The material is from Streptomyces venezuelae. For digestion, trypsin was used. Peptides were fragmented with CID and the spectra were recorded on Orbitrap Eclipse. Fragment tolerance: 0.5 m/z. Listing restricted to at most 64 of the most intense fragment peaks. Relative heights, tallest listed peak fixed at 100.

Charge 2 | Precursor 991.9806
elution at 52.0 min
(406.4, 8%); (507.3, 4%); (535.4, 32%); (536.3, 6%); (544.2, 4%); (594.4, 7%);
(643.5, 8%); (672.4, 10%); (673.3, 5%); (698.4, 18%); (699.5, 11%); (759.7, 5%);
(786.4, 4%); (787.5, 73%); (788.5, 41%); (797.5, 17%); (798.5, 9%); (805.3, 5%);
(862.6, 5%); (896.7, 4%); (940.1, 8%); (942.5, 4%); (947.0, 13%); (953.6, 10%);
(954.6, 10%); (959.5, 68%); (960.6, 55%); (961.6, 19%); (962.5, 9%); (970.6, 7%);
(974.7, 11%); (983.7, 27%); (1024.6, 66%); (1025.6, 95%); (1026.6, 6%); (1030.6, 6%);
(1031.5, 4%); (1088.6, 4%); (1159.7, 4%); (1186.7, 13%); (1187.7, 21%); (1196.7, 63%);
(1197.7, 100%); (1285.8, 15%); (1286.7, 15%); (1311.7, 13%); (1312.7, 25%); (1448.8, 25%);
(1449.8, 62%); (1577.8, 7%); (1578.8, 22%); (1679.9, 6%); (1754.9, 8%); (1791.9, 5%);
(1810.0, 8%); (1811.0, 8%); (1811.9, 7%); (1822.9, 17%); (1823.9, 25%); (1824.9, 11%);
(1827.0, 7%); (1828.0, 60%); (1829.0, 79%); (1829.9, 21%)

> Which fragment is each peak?
y5 at 698.4, y6 at 797.5, y8 at 953.6, y9 at 1024.6, y11 at 1196.7, y12 at 1311.7, y14 at 1577.8, b1 at 406.4, b3 at 672.4, b4 at 787.5, b6 at 959.5, b7 at 1030.6, b9 at 1186.7, b10 at 1285.8, b10 2+ at 643.5, b6-NH3 at 942.5, b14-NH3 at 1791.9, a2 at 507.3, y4 or b2 at 535.4, y13 or b11 at 1448.8, b3 isotope at 673.3, b4 isotope at 788.5, y6 isotope at 798.5, b7 isotope at 1031.5, b10 isotope at 1286.7

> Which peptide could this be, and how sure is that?
[TMTpro]-TEHDGDAGVVYC[Carbamidomethyl]LSR, 99%

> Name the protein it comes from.
DNA helicase RecQ (recQ, A0A5P2AK66), residues 233 to 247.

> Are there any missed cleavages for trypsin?
No, none.